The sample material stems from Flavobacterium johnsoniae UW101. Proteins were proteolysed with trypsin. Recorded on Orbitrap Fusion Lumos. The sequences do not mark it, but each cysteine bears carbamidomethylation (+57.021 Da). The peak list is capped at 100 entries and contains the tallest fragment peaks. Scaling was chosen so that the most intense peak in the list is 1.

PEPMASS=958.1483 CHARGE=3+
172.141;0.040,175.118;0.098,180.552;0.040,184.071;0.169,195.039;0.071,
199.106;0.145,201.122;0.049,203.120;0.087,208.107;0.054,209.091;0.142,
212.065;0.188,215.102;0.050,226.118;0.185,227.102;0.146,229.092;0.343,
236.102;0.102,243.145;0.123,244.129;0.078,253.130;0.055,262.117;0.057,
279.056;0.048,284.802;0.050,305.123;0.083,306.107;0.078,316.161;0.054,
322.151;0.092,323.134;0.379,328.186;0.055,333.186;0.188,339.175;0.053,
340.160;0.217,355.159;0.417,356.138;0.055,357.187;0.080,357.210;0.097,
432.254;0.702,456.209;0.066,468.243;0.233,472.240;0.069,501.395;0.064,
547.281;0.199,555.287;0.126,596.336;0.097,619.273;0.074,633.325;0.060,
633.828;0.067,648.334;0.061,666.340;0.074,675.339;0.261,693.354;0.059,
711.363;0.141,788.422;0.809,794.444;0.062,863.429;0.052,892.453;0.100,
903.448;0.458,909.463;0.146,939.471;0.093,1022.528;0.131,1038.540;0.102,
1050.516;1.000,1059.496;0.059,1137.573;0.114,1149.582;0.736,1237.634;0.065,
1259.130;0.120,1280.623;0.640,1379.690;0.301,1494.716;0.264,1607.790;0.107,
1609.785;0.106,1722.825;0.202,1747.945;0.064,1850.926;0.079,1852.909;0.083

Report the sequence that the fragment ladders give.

Precursor m/z 958.1483, charge 3+, neutral mass 2871.423 Da.

y series (read from the C-terminus; start 19.018, water plus a proton):
y1 175.118: +156.100 = R
y3 333.186: +158.068 = possibly A + S, or G + T (order not shown)
y4 432.254: +99.068 = V
y5 547.281: +115.027 = D
y6 675.339: +128.058 = Q
y7 788.422: +113.083 = L/I
y8 903.448: +115.026 = D
y9 1050.516: +147.068 = F
y10 1149.582: +99.066 = V
y11 1280.623: +131.041 = M
y12 1379.690: +99.067 = V
y13 1494.716: +115.026 = D
y14 1607.790: +113.074 = L/I
y15 1722.825: +115.035 = D
y16 1850.926: +128.101 = K
Beyond the last y ion, up to the whole peptide (MH+): 1021.50 = a gap (residues unknown)

We read the b series from the N-terminus, starting from a proton (1.007):
b2 229.092: +228.085 = possibly M + P, or N + N (order not shown)
b3 357.187: +128.095 = K
b5 555.287: +198.100 = possibly P + T (order not shown)
b? 1022.528: +467.241 = a gap (residues unknown)

That gives [228.085 Da]K[198.100 Da][467.241 Da]KDLDVMVFDLQDV[158.068 Da]R; these steps do not settle the rest. I and L are not distinguished.

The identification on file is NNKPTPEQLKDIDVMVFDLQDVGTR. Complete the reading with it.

- NN: calculated 228.086, observed 228.085
- PT: calculated 198.100, observed 198.100
- PEQL: calculated 467.238, observed 467.241
- GT: calculated 158.069, observed 158.068
Peptide mass: 2871.444 Da (calculated).

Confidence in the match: 0.99
Peak annotations: y1 = 175.12, int(PT) = 199.11, int(PE-H2O) = 209.09, b2-NH3 = 212.07, int(DV) = 215.10, int(PE) = 227.10, b2 = 229.09, int(NK) = 243.15, int(KD) = 244.13, y3-NH3 = 316.16, int(IDV) = 328.19, y3 = 333.19, b3-H2O = 339.18, b3-NH3 = 340.16, int(PEQ) = 355.16, b3 = 357.19, int(LKD) = 357.21, y4 = 432.25, int(TPEQ) = 456.21, int(PEQL) = 468.24, int(KDID) = 472.24, y5 = 547.28, b5 = 555.29, int(PEQLK) = 596.34, b11^2 = 633.33, b11^2 13C = 633.83, int(PTPEQL) = 666.34, y6 = 675.34, int(PEQLKD) = 711.36, y7 = 788.42, y8 = 903.45, b9 = 1022.53, y9 = 1050.52, y10 = 1149.58, y11 = 1280.62, y12 = 1379.69, y13 = 1494.72, y14 = 1607.79, y15 = 1722.83, y16 = 1850.93